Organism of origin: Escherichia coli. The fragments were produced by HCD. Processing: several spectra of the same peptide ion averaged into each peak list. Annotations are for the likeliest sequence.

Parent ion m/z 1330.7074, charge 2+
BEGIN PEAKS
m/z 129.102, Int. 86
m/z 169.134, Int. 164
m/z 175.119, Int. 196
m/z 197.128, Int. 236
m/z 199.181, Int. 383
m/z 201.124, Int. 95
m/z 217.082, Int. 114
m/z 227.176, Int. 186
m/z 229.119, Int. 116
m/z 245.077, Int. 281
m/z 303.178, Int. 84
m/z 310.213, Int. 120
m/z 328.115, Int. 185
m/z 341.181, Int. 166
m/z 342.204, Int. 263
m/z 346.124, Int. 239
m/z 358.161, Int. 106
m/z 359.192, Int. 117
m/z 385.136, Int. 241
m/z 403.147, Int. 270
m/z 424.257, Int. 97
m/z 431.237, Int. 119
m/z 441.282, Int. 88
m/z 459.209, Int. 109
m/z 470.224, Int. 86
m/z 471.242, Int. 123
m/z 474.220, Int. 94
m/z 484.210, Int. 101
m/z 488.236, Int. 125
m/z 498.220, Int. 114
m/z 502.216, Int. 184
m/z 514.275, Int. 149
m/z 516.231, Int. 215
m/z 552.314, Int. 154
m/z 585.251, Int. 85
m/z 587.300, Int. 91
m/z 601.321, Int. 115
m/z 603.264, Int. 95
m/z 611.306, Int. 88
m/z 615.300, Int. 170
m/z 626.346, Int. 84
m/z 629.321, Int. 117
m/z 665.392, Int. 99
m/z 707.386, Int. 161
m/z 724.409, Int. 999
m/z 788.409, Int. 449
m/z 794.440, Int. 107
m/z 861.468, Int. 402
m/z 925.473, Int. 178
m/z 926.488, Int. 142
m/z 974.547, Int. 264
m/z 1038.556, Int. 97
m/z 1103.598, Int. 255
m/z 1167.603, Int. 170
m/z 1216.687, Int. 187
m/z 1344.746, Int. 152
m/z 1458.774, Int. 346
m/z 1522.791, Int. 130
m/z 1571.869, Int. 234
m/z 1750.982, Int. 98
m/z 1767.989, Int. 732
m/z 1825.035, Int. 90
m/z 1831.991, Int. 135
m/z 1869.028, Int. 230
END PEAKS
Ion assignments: 724.409 is y6-CH4SO; 1767.989 is y15-CH4SO; 788.409 is y6; 861.468 is y7-CH4SO; 199.181 is a2; 1458.774 is y12-CH4SO; 403.147 is internal-DETG; 974.547 is y8-CH4SO; 342.204 is b3; 1103.598 is y9-CH4SO; 346.124 is internal-DET; 1571.869 is y13-CH4SO; 1869.028 is y16-CH4SO; 175.119 is y1; 1216.687 is y10-CH4SO; 227.176 is b2; 328.115 is internal-DET-H2O; 925.473 is y7; 1167.603 is y9; 552.314 is internal-PVINQ; 1344.746 is y11-CH4SO; 514.275 is y4-CH4SO; 926.488 is b9; 1831.991 is y15; 1522.791 is y12; 471.242 is b4; 310.213 is internal-PVI; 431.237 is y3; 629.321 is b6; 359.192 is internal-TGVT; 601.321 is a6; 459.209 is internal-IDET; 358.161 is internal-IDE; 665.392 is internal-PVINQI; 1038.556 is y8; 424.257 is internal-PVIN; 611.306 is b6-H2O; 303.178 is y2
Suggested sequence: LIDETGVTPVINQIELHPLM[Oxidation]QQR [very high, 99%]
Modified residues: oxidation on M20
Chemical formula: C116H194N32O37S
Calculated mass: 2659.4003 Da
Matched intensity: 71%
Backbone bonds with an ion: 14 of 22
Organism: Escherichia coli
Order taken from the database: T5-G6, V7-T8, V10-I11, N12-I14, P18-M20